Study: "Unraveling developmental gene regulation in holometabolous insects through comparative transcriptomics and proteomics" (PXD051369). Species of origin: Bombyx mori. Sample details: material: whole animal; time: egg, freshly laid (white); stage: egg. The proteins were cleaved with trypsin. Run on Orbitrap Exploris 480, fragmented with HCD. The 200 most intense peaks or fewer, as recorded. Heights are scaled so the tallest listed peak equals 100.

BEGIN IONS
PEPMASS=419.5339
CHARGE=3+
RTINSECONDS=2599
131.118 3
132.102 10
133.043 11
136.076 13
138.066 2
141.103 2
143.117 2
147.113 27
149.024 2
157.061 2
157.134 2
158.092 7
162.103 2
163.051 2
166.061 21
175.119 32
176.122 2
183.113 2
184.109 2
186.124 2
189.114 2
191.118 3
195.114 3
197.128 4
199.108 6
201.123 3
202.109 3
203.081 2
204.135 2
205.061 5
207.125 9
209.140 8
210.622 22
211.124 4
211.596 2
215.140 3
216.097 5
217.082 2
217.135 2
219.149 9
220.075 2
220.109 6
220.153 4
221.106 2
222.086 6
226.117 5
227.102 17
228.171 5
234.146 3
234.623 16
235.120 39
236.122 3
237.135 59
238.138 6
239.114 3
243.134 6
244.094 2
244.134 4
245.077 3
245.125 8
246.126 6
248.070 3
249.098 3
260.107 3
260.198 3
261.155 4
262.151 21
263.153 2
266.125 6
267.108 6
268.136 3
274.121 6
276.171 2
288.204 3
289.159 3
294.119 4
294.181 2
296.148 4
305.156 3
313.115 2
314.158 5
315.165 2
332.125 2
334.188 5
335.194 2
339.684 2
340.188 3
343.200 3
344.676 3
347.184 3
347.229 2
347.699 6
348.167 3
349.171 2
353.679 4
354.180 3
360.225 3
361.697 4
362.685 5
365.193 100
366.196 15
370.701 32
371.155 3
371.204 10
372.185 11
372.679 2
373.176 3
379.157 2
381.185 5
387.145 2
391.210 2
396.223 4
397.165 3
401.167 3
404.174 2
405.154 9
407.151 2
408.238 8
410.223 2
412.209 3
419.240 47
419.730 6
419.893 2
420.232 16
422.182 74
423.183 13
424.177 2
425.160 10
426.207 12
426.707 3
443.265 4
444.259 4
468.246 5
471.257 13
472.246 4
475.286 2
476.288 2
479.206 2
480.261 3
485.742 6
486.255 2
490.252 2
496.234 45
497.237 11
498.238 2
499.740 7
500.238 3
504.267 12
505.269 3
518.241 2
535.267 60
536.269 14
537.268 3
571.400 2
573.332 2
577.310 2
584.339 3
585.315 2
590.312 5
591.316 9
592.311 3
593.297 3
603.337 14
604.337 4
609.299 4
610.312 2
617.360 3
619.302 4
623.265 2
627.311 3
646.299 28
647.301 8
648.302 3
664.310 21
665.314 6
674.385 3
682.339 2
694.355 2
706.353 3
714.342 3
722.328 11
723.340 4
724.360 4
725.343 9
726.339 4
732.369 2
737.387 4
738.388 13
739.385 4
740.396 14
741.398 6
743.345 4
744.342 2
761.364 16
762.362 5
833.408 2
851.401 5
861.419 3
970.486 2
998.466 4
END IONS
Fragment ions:
  175.119 y1
  262.151 y2
  422.182 y3
  211.596 y3^2+
  535.267 y4
  268.136 y4^2+
  664.310 y5
  761.364 y6
  381.185 y6^2+
  237.135 b2
  365.193 b3
  496.234 b4
  722.328 b6
  158.092 y1-17
  245.125 y2-17
  404.174 y3-18
  405.154 y3-17
  203.081 y3-17^2+
  518.241 y4-17
  646.299 y5-18
  743.345 y6-18
  347.184 b3-18
  348.167 b3-17
  479.206 b4-17
  209.140 a2
  199.108 internal-PE-28
  215.140 internal-EL-28
  220.075 internal-C(+57.02)S-28
  227.102 internal-PE
  243.134 internal-EL
  246.126 internal-LC(+57.02)-28
  248.070 internal-C(+57.02)S
  260.107 internal-QM
  266.125 internal-HQ
  274.121 internal-LC(+57.02)
  340.188 internal-PEL
  397.165 internal-HQM
  133.043 imm C(cam)
  176.122 y1 M+1
  238.138 b2 M+1
  263.153 y2 M+1
  366.196 b3 M+1
  423.183 y3 M+1
  497.237 b4 M+1
  498.238 b4 M+2
  536.269 y4 M+1
  537.268 y4 M+2
  647.301 y5-18 M+1
  648.302 y5-18 M+2
  665.314 y5 M+1
  744.342 y6-18 M+1
  762.362 y6 M+1
Possible peptides:
- VHQMPELC(+57.02)SR [confident]
Modified residues: carbamidomethylation on C8 | Monoisotopic mass: 1255.5802 Da | Matched intensity: 47% | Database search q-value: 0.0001 | Order not fixed by the main ion series: V1-H2